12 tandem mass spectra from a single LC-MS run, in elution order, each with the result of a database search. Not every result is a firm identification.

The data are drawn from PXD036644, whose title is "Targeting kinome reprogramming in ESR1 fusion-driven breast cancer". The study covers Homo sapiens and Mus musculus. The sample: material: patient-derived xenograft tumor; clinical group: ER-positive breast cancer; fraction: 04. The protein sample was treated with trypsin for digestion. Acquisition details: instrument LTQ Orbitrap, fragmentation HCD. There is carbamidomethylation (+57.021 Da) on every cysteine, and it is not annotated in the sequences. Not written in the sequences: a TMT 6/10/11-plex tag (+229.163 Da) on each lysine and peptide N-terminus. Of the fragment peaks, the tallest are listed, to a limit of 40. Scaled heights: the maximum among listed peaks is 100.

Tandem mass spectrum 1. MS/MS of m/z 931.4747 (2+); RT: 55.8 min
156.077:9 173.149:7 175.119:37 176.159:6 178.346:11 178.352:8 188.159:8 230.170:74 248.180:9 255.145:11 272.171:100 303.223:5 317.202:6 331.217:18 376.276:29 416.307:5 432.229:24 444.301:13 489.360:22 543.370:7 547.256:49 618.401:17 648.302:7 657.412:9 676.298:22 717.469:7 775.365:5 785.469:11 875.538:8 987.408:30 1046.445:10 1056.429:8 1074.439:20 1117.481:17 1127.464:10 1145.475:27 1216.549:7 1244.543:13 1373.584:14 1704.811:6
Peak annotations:
376.28  y1
489.36  y2
618.40  y3
717.47  y4
875.54  y6
317.20  b1
432.23  b2
547.26  b3
676.30  b4
775.37  b5
987.41  b7
1074.44  b8
1145.48  b9
1244.54  b10
1373.58  b11
1056.43  b8-H2O
1127.46  b9-H2O
648.30  a4
1046.45  a8
1117.48  a9
1216.55  a10
230.17  cleaved tag
Plausible peptides:
1. SDDEVD[-18.0106]DSAVELK, probability 0.45
2. SDDEVDD[-18.0106]SAVELK, probability 0.45
Positional isomers that this scan does not fully resolve.

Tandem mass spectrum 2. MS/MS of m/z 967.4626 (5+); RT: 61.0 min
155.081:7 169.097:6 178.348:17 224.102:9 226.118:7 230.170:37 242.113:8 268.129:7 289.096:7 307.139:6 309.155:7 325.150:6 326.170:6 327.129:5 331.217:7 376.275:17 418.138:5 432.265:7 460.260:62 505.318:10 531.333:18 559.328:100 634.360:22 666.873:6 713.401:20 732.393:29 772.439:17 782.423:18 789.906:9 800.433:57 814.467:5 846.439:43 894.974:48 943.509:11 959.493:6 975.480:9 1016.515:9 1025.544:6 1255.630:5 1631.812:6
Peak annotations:
376.28  y1
505.32  y2
634.36  y3
846.44  y5
975.48  y6
666.87  y7²⁺
732.39  y8²⁺
789.91  y9²⁺
894.97  y11²⁺
959.49  y12²⁺
1016.52  y13²⁺
331.22  b1
460.26  b2
559.33  b3
713.40  b5
800.43  b6
1025.54  b9
1255.63  b11
782.42  b6-H2O
432.27  a2
531.33  a3
772.44  a6
155.08  internal PG
169.10  internal PA
224.10  internal PGS-H2O
226.12  internal PAG
242.11  internal PGS
289.10  internal CQ
326.17  internal EVP
418.14  internal CQE
814.47  internal PLDMK
943.51  internal PLDMKE
230.17  cleaved tag
Plausible peptides:
1. TEVPGSPAGTEGNCQEATGPSTVDTQNEPLDMKEPDEEK picked at isotope +1, probability 0.70
2. TEVPGSPAGTEGN[+0.9840]CQEATGPSTVDTQNEPLDMKEPDEEK, probability 0.10
The 1 Da shift has two readings: isotope or deamidation.

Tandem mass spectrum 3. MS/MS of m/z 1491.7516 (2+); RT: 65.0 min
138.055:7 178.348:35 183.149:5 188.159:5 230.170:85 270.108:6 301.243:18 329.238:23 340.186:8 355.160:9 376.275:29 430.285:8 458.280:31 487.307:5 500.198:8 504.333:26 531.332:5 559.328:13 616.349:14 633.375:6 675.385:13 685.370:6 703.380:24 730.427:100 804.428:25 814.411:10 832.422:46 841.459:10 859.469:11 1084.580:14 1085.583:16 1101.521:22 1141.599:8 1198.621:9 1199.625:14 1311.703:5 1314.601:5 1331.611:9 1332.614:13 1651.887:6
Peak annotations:
376.28  y1
504.33  y2
633.38  y3
730.43  y4
859.47  y5
1084.58  y8
1141.60  y9
1198.62  y10
1311.70  y11
329.24  b1
458.28  b2
559.33  b3
616.35  b4
703.38  b5
832.42  b6
1101.52  b9
1331.61  b11
487.31  y2-NH3
841.46  y5-H2O
685.37  b5-H2O
814.41  b6-H2O
301.24  a1
430.29  a2
531.33  a3
675.39  a5
804.43  a6
270.11  internal PGD
340.19  internal EPL
355.16  internal PEQ
500.20  internal PGDTE
230.17  cleaved tag
1085.58  y8 M+1
1199.63  y10 M+1
1332.61  b11 M+1
Plausible peptides:
1. VETGSEPGDTEPLELGGPGAEPEQK picked at isotope +1, probability 0.99

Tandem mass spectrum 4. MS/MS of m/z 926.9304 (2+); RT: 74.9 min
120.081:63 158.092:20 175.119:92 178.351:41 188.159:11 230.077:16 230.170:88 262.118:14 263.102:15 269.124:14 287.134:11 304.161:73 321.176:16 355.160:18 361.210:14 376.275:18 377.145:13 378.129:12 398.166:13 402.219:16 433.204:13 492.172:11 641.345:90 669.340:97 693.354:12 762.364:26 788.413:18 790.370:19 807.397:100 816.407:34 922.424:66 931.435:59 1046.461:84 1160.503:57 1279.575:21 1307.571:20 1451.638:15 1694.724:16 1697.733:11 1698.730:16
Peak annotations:
175.12  y1
304.16  y2
433.20  y3
693.35  y5
807.40  y6
922.42  y7
1451.64  y12
402.22  b2
669.34  b5
816.41  b6
931.44  b7
1046.46  b8
1160.50  b9
1307.57  b10
158.09  y1-NH3
287.13  y2-NH3
790.37  y6-NH3
641.35  a5
788.41  a6
1279.58  a10
230.08  internal DN
262.12  internal NF
263.10  internal FD
377.15  internal DNF
378.13  internal FDD
492.17  internal FDDN
120.08  imm(F)
230.17  cleaved tag
Plausible peptides:
1. GDD[-18.0106]GIFDDNFIEER, probability 0.85

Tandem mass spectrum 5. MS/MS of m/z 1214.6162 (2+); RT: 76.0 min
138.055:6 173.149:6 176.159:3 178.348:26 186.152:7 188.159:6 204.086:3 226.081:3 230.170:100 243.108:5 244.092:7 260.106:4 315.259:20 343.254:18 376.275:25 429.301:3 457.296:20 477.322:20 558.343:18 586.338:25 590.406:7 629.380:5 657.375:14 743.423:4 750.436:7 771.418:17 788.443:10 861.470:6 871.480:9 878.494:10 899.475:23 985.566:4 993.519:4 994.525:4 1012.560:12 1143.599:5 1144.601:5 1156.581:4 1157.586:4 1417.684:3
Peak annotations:
376.28  y1
477.32  y2
590.41  y3
750.44  y4
878.49  y5
993.52  y6
1156.58  y7
343.25  b1
457.30  b2
586.34  b3
657.38  b4
771.42  b5
899.48  b6
1012.56  b7
1143.60  b8
861.47  y5-NH3
1417.68  b10-NH3
315.26  a1
429.30  a2
558.34  a3
629.38  a4
743.42  a5
871.48  a6
226.08  internal NE-H2O
243.11  internal NQ
244.09  internal NE
260.11  internal MQ
230.17  cleaved tag
994.53  y6 M+1
1144.60  b8 M+1
1157.59  y7 M+1
Plausible peptides:
1. INEANQLMQYDQCLTK picked at isotope +1, probability 0.55
2. INEANQLMQ[+0.9840]YDQCLTK, probability 0.35
The 1 Da shift has two readings: isotope or deamidation.

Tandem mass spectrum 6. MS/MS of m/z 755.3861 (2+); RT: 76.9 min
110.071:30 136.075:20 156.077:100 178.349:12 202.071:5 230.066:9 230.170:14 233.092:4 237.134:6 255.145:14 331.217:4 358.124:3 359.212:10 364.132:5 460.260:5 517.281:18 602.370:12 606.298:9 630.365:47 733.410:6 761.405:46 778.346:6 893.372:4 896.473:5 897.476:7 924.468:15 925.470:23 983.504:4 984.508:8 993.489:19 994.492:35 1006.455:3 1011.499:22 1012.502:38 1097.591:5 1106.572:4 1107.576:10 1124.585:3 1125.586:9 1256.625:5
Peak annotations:
156.08  y1
255.15  y2
993.49  y8
359.21  b1
460.26  b2
517.28  b3
630.37  b4
761.41  b5
924.47  b6
1011.50  b7
1124.59  b8
237.13  y2-H2O
1106.57  b8-H2O
331.22  a1
602.37  a4
733.41  a5
896.47  a6
983.50  a7
110.07  imm(H)
136.08  imm(Y)
230.17  cleaved tag
Plausible peptides:
1. ETGLMYSIMVH, probability 0.99

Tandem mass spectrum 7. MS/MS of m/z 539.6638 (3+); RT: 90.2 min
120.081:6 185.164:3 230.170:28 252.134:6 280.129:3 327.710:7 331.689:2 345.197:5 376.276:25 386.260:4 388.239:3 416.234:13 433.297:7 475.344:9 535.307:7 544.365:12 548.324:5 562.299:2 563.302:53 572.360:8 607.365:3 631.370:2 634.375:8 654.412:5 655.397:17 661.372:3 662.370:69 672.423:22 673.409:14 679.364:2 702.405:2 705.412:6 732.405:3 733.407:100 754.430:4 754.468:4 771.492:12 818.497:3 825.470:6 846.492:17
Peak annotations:
376.28  y1
475.34  y2
544.37  y3
672.42  y4
771.49  y5
345.20  b1
416.23  b2
563.30  b3
662.37  b4
733.41  b5
846.49  b6
654.41  y4-H2O
655.40  y4-NH3
327.71  y4-H2O²⁺
754.47  y5-NH3
388.24  a2
535.31  a3
634.38  a4
705.41  a5
818.50  a6
120.08  imm(F)
230.17  cleaved tag
Plausible peptides:
1. DAFVAIVQS[-18.0106]VK, probability 0.90

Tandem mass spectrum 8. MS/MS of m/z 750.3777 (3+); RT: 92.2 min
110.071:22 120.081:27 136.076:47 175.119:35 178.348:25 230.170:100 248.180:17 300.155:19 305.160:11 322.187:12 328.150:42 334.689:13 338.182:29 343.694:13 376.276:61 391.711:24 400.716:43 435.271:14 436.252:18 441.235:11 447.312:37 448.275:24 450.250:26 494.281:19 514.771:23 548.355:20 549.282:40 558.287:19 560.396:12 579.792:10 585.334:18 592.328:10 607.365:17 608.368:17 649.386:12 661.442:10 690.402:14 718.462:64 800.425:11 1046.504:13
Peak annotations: -
Plausible peptides: no reliable match

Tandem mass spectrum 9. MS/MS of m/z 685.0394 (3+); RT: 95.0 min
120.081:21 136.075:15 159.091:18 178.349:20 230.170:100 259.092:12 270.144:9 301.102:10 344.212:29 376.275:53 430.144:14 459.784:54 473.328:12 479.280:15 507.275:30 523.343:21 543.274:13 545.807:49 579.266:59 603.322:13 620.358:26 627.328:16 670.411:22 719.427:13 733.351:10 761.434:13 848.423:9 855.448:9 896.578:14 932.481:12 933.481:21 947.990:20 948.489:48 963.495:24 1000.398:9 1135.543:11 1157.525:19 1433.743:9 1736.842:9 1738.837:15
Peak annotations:
376.28  y1
523.34  y2
670.41  y3
896.58  y5
545.81  y7²⁺
603.32  y8²⁺
1433.74  y10
855.45  y12²⁺
344.21  b1
507.28  b2
620.36  b3
719.43  b4
963.50  b6
1157.53  b8
479.28  a2
120.08  imm(F)
136.08  imm(Y)
230.17  cleaved tag
Plausible peptides:
1. NYIVEDGDIIFFK and a sodium ion in place of a proton (+21.982 Da), position not fixed by the fragments, probability 0.90

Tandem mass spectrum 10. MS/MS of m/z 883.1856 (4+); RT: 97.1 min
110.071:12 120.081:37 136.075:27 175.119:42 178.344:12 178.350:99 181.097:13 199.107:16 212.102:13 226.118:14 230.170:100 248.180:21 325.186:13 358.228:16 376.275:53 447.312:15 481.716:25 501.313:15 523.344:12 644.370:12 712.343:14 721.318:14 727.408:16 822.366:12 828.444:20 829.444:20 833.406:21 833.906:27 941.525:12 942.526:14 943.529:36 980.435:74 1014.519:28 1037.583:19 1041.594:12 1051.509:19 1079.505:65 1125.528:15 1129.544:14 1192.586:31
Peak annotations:
175.12  y1
501.31  y5
727.41  y7
1014.52  y10
1129.54  y11
358.23  b1
712.34  b10²⁺
833.41  b12²⁺
1125.53  y21-NH3²⁺
644.37  b3-NH3
226.12  internal PAG
120.08  imm(F)
136.08  imm(Y)
230.17  cleaved tag
833.91  b12²⁺ M+1
Plausible peptides:
1. QFRPPMGGYCIEFPAGLIDDGETPEAAALR + a sodium ion in place of a proton (+21.982 Da) (site open), probability 0.40

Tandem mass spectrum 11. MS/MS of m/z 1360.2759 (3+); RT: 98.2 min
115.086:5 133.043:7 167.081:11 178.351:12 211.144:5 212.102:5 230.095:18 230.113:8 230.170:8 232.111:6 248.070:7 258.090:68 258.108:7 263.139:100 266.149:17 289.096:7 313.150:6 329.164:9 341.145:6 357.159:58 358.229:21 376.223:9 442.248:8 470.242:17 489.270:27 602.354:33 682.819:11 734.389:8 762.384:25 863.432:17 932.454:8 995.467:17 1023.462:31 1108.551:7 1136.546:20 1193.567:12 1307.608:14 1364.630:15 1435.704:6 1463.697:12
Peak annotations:
263.14  y2
376.22  y3
358.23  b1
489.27  b2
602.35  b3
762.38  b4
863.43  b5
1023.46  b6
1136.55  b7
1193.57  b8
1307.61  b9
1364.63  b10
1463.70  b11
734.39  a4
995.47  a6
1108.55  a7
1435.70  a11
211.14  internal LP
212.10  internal TQ-H2O
230.10  internal PC-CO
230.11  internal TQ
248.07  internal SC
258.09  internal PC
258.11  internal QE
289.10  internal CQ
357.16  internal PCV
470.24  internal PCVL
133.04  imm(C(cam))
230.17  cleaved tag
Plausible peptides:
1. QMLCTCLGNGVSCQETAVTQTYGGNSNGEPCVLPF, probability 0.90

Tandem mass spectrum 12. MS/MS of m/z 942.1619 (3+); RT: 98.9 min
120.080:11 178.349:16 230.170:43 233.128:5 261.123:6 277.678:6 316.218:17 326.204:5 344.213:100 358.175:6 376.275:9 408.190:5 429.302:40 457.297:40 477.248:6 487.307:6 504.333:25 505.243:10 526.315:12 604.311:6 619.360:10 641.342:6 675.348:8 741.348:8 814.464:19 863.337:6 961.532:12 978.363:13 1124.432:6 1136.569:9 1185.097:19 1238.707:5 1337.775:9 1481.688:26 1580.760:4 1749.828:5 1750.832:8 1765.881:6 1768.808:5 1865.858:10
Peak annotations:
376.28  y1
504.33  y2
619.36  y3
1481.69  y10
741.35  y10²⁺
1580.76  y11
344.21  b1
457.30  b2
814.46  b5
961.53  b6
487.31  y2-NH3
316.22  a1
429.30  a2
233.13  internal PY-CO
261.12  internal PY
358.18  internal PPY
408.19  internal PYF
505.24  internal PPYF
604.31  internal PPYFV
675.35  internal PPYFVA
120.08  imm(F)
230.17  cleaved tag
Plausible peptides:
1. NIPPYFVALVPQEEELDDQK plus a sodium ion in place of a proton (+21.982 Da), site not determined, probability 0.40